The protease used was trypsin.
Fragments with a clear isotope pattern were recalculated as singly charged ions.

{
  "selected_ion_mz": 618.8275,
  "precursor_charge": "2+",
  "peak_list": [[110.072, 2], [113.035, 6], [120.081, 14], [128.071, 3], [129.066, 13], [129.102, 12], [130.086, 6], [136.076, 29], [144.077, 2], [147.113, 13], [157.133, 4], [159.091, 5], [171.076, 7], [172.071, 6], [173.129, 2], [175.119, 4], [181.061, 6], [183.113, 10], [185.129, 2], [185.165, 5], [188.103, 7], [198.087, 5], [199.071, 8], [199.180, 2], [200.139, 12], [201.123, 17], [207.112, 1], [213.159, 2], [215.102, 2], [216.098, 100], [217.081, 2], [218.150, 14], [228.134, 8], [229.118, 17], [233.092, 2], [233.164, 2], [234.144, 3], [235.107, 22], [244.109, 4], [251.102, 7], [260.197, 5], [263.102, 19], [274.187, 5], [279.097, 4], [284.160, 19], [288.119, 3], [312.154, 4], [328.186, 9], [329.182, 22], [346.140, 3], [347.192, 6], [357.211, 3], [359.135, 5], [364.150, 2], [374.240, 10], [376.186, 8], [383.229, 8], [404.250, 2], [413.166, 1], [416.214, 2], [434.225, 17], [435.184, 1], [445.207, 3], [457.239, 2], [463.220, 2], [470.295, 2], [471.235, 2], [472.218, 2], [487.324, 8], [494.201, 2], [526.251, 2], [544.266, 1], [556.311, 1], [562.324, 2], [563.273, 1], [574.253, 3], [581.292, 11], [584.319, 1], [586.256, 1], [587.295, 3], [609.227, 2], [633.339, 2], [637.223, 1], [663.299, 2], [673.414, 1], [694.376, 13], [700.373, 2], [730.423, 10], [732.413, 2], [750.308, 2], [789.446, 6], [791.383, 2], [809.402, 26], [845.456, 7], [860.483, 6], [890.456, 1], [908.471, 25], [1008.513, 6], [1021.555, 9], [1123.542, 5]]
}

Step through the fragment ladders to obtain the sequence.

From precursor m/z 618.8275 and charge 2+, the neutral mass comes to 1235.640 Da.

y ladder as read from the C-terminus, with water plus a proton (19.018) as the base:
y1 147.113: +128.095 = K
y2 218.150: +71.037 = A
y3 347.192: +129.042 = E
y4 434.225: +87.033 = S
y5 581.292: +147.067 = F
y6 694.376: +113.084 = L/I
y7 809.402: +115.026 = D
y8 908.471: +99.069 = V
y9 1021.555: +113.084 = L/I
Remainder from the last y ion to MH+: 215.09 = a gap consistent with N + T, or Q + S

b series (read from the N-terminus; start 1.007, a proton):
b2 216.098: +215.091 = a gap consistent with N + T, or Q + S
b3 329.182: +113.084 = L/I
b(n) 890.456: +561.274 = residues not identified by this step
From: last b ion; to: whole peptide (MH+ - H2O); difference: 328.18 = residues not identified by this step

These steps get as far as (215.091 Da)LVDLFSEAK, leaving the gaps open. L is written for L/I.

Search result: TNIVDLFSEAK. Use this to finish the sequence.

Gap 215.091 -> TN (215.091)
Its calculated mass is 1235.640 Da, and the precursor gives 1235.640.

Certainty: 0.99
Ion assignments:
  147.113 y1
  218.150 y2
  347.192 y3
  434.225 y4
  581.292 y5
  694.376 y6
  809.402 y7
  908.471 y8
  1021.555 y9
  216.098 b2
  329.182 b3
  890.456 b8
  129.102 y1-H2O
  130.086 y1-NH3
  200.139 y2-H2O
  201.123 y2-NH3
  416.214 y4-H2O
  198.087 b2-H2O
  199.071 b2-NH3
  312.154 b3-NH3
  526.251 b5-NH3
  188.103 a2
  185.165 internal IV-CO
  207.112 internal FS-CO
  213.159 internal IV
  215.102 internal VD
  217.081 internal SE
  228.134 internal NI
  229.118 internal DL
  235.107 internal FS
  288.119 internal SEA
  328.186 internal IVD
  346.140 internal FSE-H2O
  364.150 internal FSE
  376.186 internal DLF
  435.184 internal FSEA
  463.220 internal DLFS
  120.081 imm. F